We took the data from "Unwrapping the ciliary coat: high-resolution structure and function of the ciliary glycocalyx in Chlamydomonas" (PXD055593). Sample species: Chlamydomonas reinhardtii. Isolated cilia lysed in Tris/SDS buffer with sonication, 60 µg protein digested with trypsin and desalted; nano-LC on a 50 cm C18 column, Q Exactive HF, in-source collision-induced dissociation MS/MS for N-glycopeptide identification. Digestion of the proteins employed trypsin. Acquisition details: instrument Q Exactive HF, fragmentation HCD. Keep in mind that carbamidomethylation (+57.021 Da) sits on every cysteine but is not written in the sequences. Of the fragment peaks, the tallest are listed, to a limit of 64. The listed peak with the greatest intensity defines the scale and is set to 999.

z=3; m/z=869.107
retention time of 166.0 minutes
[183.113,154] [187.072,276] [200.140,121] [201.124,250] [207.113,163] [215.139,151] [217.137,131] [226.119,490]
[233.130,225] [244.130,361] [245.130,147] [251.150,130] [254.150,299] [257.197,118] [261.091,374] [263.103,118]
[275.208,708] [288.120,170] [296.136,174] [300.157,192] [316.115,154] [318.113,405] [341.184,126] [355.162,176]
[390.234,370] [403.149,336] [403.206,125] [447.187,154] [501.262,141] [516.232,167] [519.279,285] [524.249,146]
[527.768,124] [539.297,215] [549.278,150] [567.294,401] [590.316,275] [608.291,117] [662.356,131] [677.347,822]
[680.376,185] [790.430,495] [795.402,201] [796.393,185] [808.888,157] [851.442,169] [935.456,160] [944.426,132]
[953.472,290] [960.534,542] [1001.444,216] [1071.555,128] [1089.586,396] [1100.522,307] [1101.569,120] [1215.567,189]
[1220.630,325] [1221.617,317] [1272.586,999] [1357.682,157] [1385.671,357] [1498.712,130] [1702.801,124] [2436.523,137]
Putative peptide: ATVSAHLDTGFDGLMEGLLSAEDKK, probability 99%
Molecular formula: C112H181N29O40S
Calculated monoisotopic mass: 2604.2741 Da
Matched intensity: 78%
Bond coverage: 17 of 24
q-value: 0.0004
Source protein: AAA+ ATPase domain-containing protein (CHLRE_16g685450v5, A0A2K3CUR8)
Position in protein: 2406-2430
Taxon: Chlamydomonas reinhardtii
Precursor neutral mass: 2604.299 Da
Order not fixed by the main ion series: A1-H6, T9-G10
Assigned peaks: internal-TV-18 at 183.113 | internal-EG at 187.072 | internal-TV at 201.124 | internal-LM-28 at 217.137 | internal-DK at 244.130 | internal-LM at 245.130 | internal-HL at 251.150 | b(3)-18 at 254.150 | y(2)-18 at 257.197 | internal-ME at 261.091 | internal-FD at 263.103 | y(2) at 275.208 | internal-SAE at 288.120 | internal-SAH at 296.136 | internal-EGL at 300.157 | internal-AED at 316.115 | internal-MEG at 318.113 | b(4)-18 at 341.184 | y(3) at 390.234 | internal-SAED at 403.149 | y(4)-18 at 501.262 | y(4) at 519.279 | a(6) at 539.297 | b(6)-18 at 549.278 | b(6) at 567.294 | y(5) at 590.316 | b(12)(2+) at 608.291 | b(7)-18 at 662.356 | y(6) at 677.347 | b(7) at 680.376 | y(7) at 790.430 | b(8) at 795.402 | b(10)-18 at 935.456 | b(10) at 953.472 | y(9) at 960.534 | y(10)-18 at 1071.555 | y(10) at 1089.586 | b(11) at 1100.522 | b(12) at 1215.567 | y(11) at 1220.630 | b(13) at 1272.586 | a(14) at 1357.682 | b(14) at 1385.671 | b(15)-18 at 1498.712 | b(17) at 1702.801